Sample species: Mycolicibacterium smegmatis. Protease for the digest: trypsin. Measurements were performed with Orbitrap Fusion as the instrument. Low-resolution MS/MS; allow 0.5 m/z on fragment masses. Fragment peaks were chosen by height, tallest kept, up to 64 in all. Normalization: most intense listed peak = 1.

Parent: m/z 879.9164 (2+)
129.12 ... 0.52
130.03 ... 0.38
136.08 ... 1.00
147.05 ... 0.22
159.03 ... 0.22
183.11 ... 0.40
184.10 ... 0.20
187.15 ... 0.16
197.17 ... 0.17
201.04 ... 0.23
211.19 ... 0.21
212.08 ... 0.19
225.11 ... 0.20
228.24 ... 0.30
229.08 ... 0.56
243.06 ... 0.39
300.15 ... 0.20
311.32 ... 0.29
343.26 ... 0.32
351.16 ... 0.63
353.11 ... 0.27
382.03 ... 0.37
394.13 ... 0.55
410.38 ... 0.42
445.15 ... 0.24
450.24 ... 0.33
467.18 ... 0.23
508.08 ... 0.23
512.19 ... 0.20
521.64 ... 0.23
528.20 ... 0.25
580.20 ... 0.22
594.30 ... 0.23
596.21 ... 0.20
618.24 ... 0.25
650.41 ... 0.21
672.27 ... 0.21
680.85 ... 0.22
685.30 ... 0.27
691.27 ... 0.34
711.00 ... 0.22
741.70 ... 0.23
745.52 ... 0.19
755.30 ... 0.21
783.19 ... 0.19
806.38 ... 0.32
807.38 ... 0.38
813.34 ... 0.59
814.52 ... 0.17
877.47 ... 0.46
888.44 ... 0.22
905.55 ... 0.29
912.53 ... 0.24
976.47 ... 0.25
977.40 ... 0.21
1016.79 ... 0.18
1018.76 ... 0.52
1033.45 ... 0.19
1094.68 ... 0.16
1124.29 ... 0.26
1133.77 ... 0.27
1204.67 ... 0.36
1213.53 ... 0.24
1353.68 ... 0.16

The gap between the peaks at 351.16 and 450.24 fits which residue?
Taking the difference yields 99.08, in agreement with valine (V), residue mass 99.07.

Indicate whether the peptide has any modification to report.
Yes, it carries oxidation on M14.

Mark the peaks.
147.05 y1 +K, 351.16 y3 +M(ox)G, 450.24 y4 +V, 650.41 y6 +AE, 806.38 y8 +GV, 877.47 y9 +A, 976.47 y10 +V, 1353.68 y13 +DDF, 243.06 b2 +EL, 783.19 b6, 129.12 y1-18, 187.15 y2-17, 225.11 b2-18, 618.24 b5-18, 755.30 a6, 136.08 Imm-Y

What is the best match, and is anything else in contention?
ELYDDFVAGVAEVM(ox)GK (very strong)

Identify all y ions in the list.
y1, y3, y4, y6, y8, y9, y10 and y13.

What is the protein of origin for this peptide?
Betaine-aldehyde dehydrogenase (MSMEI_1625, I7FYK1), residues 297 to 312 (not unique: other genes encoding it, 1).